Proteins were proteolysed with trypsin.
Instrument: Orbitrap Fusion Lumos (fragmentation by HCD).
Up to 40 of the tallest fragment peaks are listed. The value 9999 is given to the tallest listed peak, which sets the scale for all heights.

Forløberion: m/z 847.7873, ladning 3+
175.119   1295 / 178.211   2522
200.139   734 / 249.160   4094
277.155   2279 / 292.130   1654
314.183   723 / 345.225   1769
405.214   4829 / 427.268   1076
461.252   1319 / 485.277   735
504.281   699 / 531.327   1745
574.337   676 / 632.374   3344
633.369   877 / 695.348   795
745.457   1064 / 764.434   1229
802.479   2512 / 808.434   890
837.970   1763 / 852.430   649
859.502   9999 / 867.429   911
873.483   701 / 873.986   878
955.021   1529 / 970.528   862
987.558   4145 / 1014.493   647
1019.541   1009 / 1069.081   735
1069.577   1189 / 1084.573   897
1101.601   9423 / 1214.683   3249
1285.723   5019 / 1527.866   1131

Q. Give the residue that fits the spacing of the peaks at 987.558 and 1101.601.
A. The residue matching the gap of 114.043 is asparagine (N), residue mass 114.043.

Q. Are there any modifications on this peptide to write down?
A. Yes, this peptide has a diglycine remnant of ubiquitin on K9.

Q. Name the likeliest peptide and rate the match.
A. LYQVEYAFK(gg)AINQGGLTSVAVR
Conf.: secure

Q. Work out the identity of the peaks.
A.
y(1) 175.119
a(2) 249.160
b(2) 277.155
int(YQ) 292.130
int(K(gg)A) 314.183
y(3) 345.225
b(3) 405.214
y(4)-NH3 427.268
int(AFK(gg)) 461.252
y(10)-H2O(2+) 485.277
b(4) 504.281
y(5) 531.327
int(FK(gg)AI) 574.337
y(6) 632.374
y(7) 745.457
y(14)(2+) 764.434
y(8) 802.479
y(15)(2+) 837.970
y(9) 859.502
b(7) 867.429
y(16)(2+) 873.483
y(16)(2+)+i 873.986
y(17)(2+) 955.021
y(10)-NH3 970.528
y(10) 987.558
b(8) 1014.493
y(18)(2+) 1019.541
y(19)(2+) 1069.081
y(19)(2+)+i 1069.577
y(11)-NH3 1084.573
y(11) 1101.601
y(12) 1214.683
y(13) 1285.723
y(14) 1527.866